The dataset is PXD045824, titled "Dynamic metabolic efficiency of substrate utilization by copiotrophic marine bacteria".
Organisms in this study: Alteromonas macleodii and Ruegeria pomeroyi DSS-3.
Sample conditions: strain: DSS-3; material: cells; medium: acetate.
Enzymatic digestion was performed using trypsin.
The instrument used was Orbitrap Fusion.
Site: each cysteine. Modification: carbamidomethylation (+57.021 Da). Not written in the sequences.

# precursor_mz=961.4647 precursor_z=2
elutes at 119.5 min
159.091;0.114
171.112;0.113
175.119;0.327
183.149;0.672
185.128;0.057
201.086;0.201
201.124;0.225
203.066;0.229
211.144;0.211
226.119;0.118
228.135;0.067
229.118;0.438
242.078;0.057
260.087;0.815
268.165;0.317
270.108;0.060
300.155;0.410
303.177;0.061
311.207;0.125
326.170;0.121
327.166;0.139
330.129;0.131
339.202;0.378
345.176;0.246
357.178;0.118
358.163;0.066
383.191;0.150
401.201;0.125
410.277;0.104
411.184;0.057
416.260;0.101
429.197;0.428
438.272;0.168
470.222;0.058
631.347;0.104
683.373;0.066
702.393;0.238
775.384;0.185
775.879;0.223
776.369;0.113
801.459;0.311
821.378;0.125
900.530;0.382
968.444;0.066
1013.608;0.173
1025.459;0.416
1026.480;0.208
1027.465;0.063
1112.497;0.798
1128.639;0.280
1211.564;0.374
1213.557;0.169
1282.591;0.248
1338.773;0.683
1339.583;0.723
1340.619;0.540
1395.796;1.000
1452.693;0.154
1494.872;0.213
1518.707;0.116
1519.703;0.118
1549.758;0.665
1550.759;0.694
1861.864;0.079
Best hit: SDGLPIGAVSGFCNMLQR, 0.99
Modified residues: only the fixed ones | Monoisotopic mass: 1920.9186 Da | Precursor error: -2.0 ppm | Share of listed intensity explained: 39% | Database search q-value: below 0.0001 | Source protein: DNA polymerase I (polA, Q5LLS7) | Protein's organism: Ruegeria pomeroyi | Neutral mass: 1920.915 Da
Ion assignments: {"175.119": "y(1)", "203.066": "b(2)", "228.135": "int GAV", "242.078": "b(3)-H2O", "260.087": "b(3)", "268.165": "int GLP", "303.177": "y(2)", "339.202": "int PIGA", "383.191": "int DGLP", "416.260": "y(3)", "438.272": "int PIGAV", "470.222": "b(5)", "775.384": "y(14)++", "775.879": "y(14)++ 13C", "821.378": "y(6)", "968.444": "y(7)", "1025.459": "y(8)", "1112.497": "y(9)", "1211.564": "y(10)", "1282.591": "y(11)", "1549.758": "y(14)", "1550.759": "y(14) 13C"}
Further peaks fit a co-eluting peptide: VEAEVGPIDIVVANAGITR (2+), giving b(2) 229.118, b(3) 300.155, b(4) 429.197, y(6) 631.347, y(7) 702.393, y(8) 801.459, y(9) 900.530, y(10) 1013.608, y(11) 1128.639, y(13) 1338.773, y(14) 1395.796